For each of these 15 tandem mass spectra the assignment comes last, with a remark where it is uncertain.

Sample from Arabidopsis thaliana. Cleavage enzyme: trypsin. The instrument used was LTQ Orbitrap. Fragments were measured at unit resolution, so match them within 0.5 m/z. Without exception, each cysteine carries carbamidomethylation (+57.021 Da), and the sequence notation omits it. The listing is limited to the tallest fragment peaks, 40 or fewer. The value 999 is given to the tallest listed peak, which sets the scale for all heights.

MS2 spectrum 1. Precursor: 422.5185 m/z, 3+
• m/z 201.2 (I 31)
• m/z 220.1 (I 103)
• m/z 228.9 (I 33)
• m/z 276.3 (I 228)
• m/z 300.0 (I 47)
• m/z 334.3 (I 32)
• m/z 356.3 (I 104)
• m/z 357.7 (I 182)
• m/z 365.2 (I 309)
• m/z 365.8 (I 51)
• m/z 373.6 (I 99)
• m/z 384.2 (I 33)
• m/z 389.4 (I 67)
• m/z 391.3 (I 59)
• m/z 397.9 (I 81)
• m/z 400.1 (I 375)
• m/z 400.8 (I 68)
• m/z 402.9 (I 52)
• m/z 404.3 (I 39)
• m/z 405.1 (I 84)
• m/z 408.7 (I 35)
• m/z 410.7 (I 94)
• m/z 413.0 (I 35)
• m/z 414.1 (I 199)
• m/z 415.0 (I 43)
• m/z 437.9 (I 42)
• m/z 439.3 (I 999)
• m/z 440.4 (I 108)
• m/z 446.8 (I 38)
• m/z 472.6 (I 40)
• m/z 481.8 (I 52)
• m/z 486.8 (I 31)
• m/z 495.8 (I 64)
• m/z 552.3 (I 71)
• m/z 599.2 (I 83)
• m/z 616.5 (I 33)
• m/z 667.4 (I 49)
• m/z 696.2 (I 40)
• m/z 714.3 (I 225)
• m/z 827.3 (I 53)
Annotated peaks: y3++ 220.1 | y2 276.3 | y5++ 334.3 | b6++ 357.7 | b7-H3PO4++ or b3-H2O 365.2 | b7-H2O++ 405.1 | b7++ 414.1 | y3 439.3 | y3 iso1 440.4 | b8-H3PO4++ 446.8 | b8++ 495.8 | y4 552.3 | b5 599.2 | y5 667.4 | b6-H2O 696.2 | b6 714.3 | b7 827.3
Assignment: S[Phospho]KSSEDIYTR 40%; alternatively SKS[Phospho]SEDIYTR 35%; alternatively SKSS[Phospho]EDIYTR 15%
These differ only in where the modification sits.

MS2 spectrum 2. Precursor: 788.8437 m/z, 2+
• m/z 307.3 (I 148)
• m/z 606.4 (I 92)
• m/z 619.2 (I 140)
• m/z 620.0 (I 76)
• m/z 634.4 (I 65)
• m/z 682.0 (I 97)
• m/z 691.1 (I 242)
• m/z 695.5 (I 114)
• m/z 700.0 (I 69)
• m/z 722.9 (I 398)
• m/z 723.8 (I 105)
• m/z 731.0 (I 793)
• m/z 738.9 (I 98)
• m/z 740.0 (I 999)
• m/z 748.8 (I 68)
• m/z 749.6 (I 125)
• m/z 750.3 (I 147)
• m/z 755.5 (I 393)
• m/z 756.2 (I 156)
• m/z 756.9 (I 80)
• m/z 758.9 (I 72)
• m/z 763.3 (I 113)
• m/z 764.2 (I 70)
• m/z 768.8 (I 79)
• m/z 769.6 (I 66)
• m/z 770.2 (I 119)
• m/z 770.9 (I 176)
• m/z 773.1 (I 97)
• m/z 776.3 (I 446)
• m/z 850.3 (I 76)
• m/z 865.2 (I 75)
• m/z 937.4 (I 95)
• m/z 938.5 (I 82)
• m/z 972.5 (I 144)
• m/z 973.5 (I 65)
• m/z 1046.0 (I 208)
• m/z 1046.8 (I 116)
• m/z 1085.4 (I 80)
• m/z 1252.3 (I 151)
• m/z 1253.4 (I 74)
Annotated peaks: nothing assigned
Assignment: no confident match

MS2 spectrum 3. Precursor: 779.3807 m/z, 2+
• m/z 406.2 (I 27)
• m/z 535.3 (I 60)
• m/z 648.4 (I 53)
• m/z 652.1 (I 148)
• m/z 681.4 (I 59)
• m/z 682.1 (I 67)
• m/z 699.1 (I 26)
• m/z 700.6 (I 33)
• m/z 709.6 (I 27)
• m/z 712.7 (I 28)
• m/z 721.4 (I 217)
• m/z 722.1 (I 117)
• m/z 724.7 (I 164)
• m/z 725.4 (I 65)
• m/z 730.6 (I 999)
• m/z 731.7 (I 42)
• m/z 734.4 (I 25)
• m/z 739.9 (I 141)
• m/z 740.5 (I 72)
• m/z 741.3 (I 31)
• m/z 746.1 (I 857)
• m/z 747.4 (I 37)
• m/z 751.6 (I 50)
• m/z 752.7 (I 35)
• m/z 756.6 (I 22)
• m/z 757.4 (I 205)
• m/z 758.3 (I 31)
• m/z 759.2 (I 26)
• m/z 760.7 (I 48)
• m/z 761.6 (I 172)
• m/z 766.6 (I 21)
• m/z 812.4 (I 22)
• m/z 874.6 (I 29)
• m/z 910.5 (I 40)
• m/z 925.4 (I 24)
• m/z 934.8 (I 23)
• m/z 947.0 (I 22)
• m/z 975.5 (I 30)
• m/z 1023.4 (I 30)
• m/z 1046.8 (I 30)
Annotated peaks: y4 406.2 | y5 535.3 | y6 648.4 | p-H3PO4++ 730.6 | y7 761.6 | b8-H3PO4 812.4 | y8 874.6 | b8 910.5 | y9 975.5 | b9 1023.4 | y10 1046.8
Assignment: KS[Phospho]ESATLLIESSGR 50%; alternatively KSES[Phospho]ATLLIESSGR 45%
These differ only in where the modification sits.

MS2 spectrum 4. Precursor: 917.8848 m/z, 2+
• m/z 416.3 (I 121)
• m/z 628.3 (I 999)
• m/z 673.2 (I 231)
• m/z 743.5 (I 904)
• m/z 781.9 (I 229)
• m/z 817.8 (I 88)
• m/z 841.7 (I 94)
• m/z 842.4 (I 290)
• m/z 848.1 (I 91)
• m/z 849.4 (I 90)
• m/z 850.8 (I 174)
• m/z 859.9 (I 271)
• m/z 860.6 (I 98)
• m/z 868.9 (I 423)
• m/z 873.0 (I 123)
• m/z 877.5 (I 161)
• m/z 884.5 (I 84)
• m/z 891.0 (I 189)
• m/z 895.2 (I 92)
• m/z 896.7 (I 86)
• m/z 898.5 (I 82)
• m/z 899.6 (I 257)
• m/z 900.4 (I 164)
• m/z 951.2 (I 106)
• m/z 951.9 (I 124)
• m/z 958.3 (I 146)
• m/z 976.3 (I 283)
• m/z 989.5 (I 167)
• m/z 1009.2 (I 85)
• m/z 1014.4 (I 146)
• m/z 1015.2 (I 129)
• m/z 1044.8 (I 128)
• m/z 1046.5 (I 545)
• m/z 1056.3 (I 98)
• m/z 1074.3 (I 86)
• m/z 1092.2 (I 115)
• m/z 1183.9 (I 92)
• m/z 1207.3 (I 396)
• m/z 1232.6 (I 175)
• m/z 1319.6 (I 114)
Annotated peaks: y3 416.3 | y5 628.3 | y6 743.5 | y7 842.4 | p-H3PO4++ 868.9 | y8 989.5 | y9 1046.5 | b10-H2O 1074.3 | b10 1092.2 | b11 1207.3 | y10 1232.6 | y11 1319.6
Assignment: SSS[Phospho]SSSWGFVDPDLQR 35%; alternatively SSSS[Phospho]SSWGFVDPDLQR 25%; alternatively S[Phospho]SSSSSWGFVDPDLQR 15%; alternatively SSSSS[Phospho]SWGFVDPDLQR 10%
These differ only in where the modification sits.

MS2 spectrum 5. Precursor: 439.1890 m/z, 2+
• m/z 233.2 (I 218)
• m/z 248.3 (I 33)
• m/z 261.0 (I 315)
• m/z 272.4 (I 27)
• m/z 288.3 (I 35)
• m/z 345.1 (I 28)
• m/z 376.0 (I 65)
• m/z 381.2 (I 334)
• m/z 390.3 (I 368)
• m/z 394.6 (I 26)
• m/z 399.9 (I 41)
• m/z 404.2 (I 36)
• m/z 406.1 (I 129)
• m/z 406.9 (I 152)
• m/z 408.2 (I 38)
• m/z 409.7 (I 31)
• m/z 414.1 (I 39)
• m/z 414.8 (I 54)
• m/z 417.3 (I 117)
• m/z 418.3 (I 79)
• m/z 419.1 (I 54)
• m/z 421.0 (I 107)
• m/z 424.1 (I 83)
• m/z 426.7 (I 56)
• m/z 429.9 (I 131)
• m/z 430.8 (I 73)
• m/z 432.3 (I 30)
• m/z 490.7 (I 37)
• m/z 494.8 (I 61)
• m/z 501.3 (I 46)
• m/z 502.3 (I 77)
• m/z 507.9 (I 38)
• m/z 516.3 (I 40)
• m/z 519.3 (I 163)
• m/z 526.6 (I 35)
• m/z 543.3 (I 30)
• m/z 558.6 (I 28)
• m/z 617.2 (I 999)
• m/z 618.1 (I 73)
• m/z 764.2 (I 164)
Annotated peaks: a2 233.2 | y2 248.3 | b2 261.0 | b3 376.0 | p-H3PO4++ 390.3 | y4-H3PO4 404.2 | p-H2O++ 429.9 | y5-H3PO4 519.3 | y5 617.2 | y5 iso1 618.1 | y6 764.2
Assignment: LFDSS[Phospho]TK 55%; alternatively LFDS[Phospho]STK 40%; alternatively LFDSST[Phospho]K 5%
These differ only in where the modification sits.

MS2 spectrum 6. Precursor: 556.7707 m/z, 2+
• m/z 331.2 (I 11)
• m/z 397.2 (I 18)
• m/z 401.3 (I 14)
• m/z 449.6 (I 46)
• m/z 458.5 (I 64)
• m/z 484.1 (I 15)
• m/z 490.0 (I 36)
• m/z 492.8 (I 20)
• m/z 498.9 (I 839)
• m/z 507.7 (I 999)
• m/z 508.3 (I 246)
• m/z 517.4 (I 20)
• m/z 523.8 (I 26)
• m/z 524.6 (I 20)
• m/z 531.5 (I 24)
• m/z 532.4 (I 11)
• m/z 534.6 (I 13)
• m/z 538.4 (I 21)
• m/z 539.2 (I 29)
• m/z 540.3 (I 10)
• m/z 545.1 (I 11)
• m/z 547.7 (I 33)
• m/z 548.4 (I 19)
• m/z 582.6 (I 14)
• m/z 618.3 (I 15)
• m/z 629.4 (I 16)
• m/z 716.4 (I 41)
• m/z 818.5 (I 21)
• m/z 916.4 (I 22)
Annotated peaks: y3-H3PO4 331.2 | y9-H3PO4++ 458.5 | p-H3PO4++ 507.7 | y5-H3PO4 531.5 | y5-H3PO4 iso1 532.4 | p-H2O++ 547.7 | y6-H3PO4 618.3 | y6 716.4 | y8-H3PO4 818.5 | y8 916.4
Assignment: VPSLSSLS[Phospho]SR 35%; alternatively VPSLSSLSS[Phospho]R 35%; alternatively VPSLSS[Phospho]LSSR 25%
These differ only in where the modification sits.

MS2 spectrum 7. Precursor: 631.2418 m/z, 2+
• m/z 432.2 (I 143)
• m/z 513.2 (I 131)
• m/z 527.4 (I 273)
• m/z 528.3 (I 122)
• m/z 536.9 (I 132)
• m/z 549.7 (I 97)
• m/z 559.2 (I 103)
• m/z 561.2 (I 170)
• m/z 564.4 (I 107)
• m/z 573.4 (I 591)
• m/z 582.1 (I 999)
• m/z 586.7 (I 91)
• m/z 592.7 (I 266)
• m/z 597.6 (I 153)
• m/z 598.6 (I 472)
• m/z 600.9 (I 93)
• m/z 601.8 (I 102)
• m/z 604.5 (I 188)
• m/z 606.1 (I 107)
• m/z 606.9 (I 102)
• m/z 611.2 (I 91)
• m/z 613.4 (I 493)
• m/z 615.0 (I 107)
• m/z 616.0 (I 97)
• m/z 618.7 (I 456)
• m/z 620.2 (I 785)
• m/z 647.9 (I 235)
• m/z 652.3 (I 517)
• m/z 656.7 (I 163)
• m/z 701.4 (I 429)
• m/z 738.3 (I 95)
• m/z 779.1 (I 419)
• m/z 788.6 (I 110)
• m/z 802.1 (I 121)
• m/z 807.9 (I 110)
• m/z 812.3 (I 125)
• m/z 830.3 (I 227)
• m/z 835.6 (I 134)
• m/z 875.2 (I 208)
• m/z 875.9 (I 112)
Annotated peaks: b3 432.2 | y4 513.2 | y9++ 536.9 | b4 561.2 | p-H3PO4++ 582.1 | y6 701.4 | y7 830.3
Assignment: [Acetyl]-M[Oxidation]ELESTS[Phospho]NGR 85%; alternatively [Acetyl]-M[Oxidation]ELEST[Phospho]SNGR 10%
These differ only in where the modification sits.
Explained intensity: 24%

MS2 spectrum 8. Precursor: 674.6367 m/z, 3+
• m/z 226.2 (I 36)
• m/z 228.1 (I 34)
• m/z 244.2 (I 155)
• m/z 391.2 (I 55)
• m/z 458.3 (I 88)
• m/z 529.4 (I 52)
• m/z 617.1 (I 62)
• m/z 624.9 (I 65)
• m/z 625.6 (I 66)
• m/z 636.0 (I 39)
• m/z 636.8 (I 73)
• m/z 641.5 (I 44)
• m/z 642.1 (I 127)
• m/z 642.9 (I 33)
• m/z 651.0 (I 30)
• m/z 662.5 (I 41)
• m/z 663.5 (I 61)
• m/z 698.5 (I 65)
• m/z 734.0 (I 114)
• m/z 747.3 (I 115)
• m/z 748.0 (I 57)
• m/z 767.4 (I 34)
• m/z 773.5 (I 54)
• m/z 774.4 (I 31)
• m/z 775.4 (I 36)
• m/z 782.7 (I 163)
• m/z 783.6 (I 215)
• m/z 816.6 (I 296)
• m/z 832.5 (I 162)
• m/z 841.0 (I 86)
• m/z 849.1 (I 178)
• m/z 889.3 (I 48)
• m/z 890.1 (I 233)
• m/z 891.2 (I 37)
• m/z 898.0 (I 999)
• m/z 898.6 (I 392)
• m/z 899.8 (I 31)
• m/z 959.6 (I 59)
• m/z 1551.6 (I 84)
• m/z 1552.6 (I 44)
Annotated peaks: y2-H2O 226.2 | b2 228.1 | y2 244.2 | b3 391.2 | y4 458.3 | y5 529.4 | y10++ 617.1 | y11-H3PO4++ 624.9 | y16+++ 636.8 | p-H3PO4+++ 642.1 | b12-H3PO4++ 698.5 | b13-H3PO4++ 734.0 | b12++ 747.3 | y14-H3PO4++ 767.4 | b13++ 782.7 | b14-H3PO4++ 783.6 | y14++ 816.6 | b14++ 832.5 | b15-H3PO4++ 841.0 | y15-H3PO4++ 849.1 | b15++ 890.1 | y15++ 898.0
Assignment: NLYGEVIGT[Phospho]RT[Phospho]EAVDPK 99%
Explained intensity: 74%

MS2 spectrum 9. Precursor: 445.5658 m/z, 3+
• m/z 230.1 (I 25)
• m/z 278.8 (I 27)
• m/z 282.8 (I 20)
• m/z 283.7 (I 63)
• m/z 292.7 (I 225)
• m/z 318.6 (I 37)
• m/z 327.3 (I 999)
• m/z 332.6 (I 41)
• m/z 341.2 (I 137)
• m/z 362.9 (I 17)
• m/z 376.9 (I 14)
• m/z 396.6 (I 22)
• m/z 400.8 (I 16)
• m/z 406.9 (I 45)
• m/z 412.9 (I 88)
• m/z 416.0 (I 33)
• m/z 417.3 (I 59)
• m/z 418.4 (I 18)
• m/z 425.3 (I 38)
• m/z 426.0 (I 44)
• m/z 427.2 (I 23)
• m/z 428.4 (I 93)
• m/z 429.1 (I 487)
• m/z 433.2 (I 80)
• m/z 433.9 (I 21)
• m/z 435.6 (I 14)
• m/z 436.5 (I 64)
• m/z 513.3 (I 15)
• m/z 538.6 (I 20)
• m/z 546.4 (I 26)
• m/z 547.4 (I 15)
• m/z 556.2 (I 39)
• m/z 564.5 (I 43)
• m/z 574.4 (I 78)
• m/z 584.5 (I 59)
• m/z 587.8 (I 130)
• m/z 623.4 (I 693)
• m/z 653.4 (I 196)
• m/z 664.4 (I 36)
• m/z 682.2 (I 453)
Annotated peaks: y6++ 278.8 | b6-H3PO4++ 292.7 | y7++ 327.3 | b7-H3PO4++ 341.2 | p-H3PO4+++ 412.9 | y11++ 546.4 | y6 556.2 | b12-H3PO4++ 574.4 | b11++ 587.8 | b12++ 623.4 | y7 653.4 | b6 682.2
Assignment: SRLS[Phospho]SAPAKPVAA 75%; alternatively SRLSS[Phospho]APAKPVAA 15%; alternatively S[Phospho]RLSSAPAKPVAA 10%
These differ only in where the modification sits.

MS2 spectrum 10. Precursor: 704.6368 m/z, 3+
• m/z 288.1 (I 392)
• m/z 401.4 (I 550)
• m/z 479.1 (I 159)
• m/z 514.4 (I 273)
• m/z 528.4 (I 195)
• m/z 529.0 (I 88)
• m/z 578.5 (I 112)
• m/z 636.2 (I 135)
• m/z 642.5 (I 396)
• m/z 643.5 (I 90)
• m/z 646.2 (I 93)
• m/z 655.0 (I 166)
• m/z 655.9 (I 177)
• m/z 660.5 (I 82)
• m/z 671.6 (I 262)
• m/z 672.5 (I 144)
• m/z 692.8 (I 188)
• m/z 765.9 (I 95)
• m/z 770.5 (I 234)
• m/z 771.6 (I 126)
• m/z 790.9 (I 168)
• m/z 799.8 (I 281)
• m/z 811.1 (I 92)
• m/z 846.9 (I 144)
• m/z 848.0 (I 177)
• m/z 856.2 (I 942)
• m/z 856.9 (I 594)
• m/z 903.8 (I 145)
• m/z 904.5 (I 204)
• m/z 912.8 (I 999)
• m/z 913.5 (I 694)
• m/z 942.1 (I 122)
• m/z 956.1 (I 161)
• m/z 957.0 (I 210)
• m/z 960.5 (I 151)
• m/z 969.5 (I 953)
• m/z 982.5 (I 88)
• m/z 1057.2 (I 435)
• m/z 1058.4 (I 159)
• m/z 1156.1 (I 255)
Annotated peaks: y2 288.1 | y3 401.4 | y8++ 479.1 | y4 514.4 | y9++ 528.4 | b11++ 636.2 | y5 642.5 | y5 iso1 643.5 | y13++ 765.9 | y6 770.5 | y6 iso1 771.6 | b14-H2O++ 790.9 | b14++ 799.8 | b7 811.1 | b15++ 856.2 | b16++ 912.8 | b8 942.1 | b17-H2O++ 960.5 | b17++ 969.5 | b9 1057.2 | b9 iso1 1058.4
Assignment: DSS[Phospho]PDDNMDVDAQQLILR 80%; alternatively DS[Phospho]SPDDNMDVDAQQLILR 20%
These differ only in where the modification sits.

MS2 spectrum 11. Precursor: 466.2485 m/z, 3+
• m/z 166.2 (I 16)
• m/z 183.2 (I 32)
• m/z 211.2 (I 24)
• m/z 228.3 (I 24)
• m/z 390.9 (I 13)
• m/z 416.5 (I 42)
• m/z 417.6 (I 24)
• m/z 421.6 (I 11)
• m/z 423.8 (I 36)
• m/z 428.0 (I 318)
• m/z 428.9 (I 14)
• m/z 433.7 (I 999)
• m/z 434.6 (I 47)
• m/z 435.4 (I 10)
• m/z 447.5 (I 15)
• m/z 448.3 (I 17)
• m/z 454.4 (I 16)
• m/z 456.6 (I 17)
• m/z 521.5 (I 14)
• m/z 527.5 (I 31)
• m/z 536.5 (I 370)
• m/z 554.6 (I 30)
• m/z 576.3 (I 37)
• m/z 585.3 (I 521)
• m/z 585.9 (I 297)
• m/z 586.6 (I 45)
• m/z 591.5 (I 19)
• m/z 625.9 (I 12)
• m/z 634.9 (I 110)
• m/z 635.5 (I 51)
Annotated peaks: b2-NH3 211.2 | b2 228.3 | y11+++ 423.8 | p-H3PO4+++ 433.7 | y10-H3PO4++ or y9++ 536.5 | y10-H2O++ 576.3 | y10++ 585.3 | y11++ 634.9
Assignment: KVPS[Phospho]LSSLSSRR 35%; alternatively KVPSLSS[Phospho]LSSRR 25%; alternatively KVPSLS[Phospho]SLSSRR 25%
These differ only in where the modification sits.

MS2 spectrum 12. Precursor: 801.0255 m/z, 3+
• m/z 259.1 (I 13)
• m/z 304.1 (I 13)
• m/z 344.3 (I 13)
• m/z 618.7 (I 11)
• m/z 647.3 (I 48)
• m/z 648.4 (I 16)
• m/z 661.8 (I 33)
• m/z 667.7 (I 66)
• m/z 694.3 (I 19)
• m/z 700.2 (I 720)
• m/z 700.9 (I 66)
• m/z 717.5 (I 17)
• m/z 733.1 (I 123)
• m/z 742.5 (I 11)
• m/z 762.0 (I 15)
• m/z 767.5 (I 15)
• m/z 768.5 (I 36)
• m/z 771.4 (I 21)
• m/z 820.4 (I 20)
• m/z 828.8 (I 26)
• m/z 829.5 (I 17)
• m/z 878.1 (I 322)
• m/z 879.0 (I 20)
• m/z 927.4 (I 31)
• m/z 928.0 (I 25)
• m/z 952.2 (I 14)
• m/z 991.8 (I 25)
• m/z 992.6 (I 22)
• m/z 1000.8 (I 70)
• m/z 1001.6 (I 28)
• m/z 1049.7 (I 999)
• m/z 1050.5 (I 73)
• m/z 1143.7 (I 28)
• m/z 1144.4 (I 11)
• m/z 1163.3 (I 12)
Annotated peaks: b6 647.3 | b6 iso1 648.4 | y18+++ 700.2 | y19+++ 733.1 | p-H3PO4+++ 768.5 | y15-H3PO4++ 828.8 | y15++ 878.1 | y16++ 927.4 | y17-H2O++ 991.8 | y18++ 1049.7 | b20++ 1143.7
Assignment: GFVPFVPGS[Phospho]PTERSSHDLS[Phospho]KP 30%; alternatively GFVPFVPGS[Phospho]PTERSS[Phospho]HDLSKP 25%; alternatively GFVPFVPGS[Phospho]PTERS[Phospho]SHDLSKP 20%; alternatively GFVPFVPGS[Phospho]PT[Phospho]ERSSHDLSKP 5%
These differ only in where the modification sits.

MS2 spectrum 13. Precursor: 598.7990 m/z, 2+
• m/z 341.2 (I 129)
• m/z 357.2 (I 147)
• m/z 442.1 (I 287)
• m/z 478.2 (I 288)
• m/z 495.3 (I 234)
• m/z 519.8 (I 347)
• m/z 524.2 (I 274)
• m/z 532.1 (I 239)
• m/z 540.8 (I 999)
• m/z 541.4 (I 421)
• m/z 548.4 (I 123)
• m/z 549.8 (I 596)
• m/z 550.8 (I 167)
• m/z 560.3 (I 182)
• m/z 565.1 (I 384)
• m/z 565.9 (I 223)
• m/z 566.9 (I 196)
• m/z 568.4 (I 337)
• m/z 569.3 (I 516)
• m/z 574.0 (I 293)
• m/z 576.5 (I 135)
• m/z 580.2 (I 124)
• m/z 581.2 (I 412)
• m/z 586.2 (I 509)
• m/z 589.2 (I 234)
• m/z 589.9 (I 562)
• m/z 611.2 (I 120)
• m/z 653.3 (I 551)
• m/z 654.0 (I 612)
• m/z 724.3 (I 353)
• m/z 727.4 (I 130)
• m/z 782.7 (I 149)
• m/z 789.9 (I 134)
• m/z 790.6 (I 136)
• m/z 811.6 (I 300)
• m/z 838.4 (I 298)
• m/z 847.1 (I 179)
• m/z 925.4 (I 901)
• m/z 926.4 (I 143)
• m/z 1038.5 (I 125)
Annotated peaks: b4-H2O 341.2 | y3 357.2 | y9++ 519.8 | y4 524.2 | y10++ 548.4 | p-H3PO4++ 549.8 | b6-NH3 569.3 | b6 586.2 | p-H2O++ 589.9 | y5 611.2 | y6 724.3 | y7 838.4 | y8 925.4 | y8 iso1 926.4 | y9 1038.5
Assignment: TGLSNLSS[Phospho]PLK 90%; alternatively TGLSNLS[Phospho]SPLK 5%
These differ only in where the modification sits.
Explained intensity: 41%

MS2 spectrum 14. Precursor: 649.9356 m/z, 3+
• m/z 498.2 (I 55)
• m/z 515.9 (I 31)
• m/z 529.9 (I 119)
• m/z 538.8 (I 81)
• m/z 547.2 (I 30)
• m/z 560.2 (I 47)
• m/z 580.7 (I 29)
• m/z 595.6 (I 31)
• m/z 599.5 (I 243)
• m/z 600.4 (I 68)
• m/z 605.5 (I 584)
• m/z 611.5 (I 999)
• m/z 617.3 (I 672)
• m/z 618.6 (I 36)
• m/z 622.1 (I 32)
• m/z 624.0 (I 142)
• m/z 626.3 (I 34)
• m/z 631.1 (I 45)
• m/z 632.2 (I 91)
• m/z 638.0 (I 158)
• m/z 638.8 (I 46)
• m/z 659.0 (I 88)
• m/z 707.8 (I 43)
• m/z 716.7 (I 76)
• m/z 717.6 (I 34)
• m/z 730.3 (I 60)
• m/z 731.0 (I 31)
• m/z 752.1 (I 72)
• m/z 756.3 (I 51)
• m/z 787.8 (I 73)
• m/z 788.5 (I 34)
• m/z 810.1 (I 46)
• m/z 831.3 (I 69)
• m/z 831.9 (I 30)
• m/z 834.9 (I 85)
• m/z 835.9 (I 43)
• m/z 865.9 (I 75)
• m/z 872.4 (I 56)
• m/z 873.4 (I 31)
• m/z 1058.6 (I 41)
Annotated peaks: b4-H2O 498.2 | b8-H2O++ 529.9 | b8++ 538.8 | y5 560.2 | p-H3PO4+++ 617.3 | b12++ 730.3 | y13++ 810.1 | b15-H3PO4++ 865.9 | y8 872.4 | y8 iso1 873.4
Assignment: ETVWRPCFPSQADSS[Phospho]T 70%; alternatively ETVWRPCFPSQADS[Phospho]ST 20%; alternatively ETVWRPCFPSQADSST[Phospho] 5%
These differ only in where the modification sits.

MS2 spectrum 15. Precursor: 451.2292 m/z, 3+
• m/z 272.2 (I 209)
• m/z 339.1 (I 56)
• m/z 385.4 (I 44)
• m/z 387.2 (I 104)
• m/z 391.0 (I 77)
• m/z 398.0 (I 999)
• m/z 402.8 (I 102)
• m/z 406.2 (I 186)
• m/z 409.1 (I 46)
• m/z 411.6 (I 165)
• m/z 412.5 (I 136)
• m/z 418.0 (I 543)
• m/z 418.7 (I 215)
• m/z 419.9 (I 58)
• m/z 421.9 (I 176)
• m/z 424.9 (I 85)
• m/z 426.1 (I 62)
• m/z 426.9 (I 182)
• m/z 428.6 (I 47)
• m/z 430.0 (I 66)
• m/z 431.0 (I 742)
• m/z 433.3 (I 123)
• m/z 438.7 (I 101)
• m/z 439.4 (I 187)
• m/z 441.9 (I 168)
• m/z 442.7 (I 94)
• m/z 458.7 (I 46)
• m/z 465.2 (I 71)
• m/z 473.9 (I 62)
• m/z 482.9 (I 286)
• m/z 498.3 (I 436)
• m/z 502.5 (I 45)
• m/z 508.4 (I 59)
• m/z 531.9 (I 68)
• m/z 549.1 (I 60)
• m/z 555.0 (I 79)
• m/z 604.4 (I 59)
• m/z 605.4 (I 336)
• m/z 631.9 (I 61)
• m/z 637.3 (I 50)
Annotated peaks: y2 272.2 | p-H3PO4+++ 418.7 | y3 or y7-NH3++ 439.4 | y8++ 498.3 | y9++ 555.0 | y10++ 605.4 | y5 637.3
Assignment: AATITTRPTS[Phospho]PR 80%; alternatively AATITTRPT[Phospho]SPR 5%
These differ only in where the modification sits.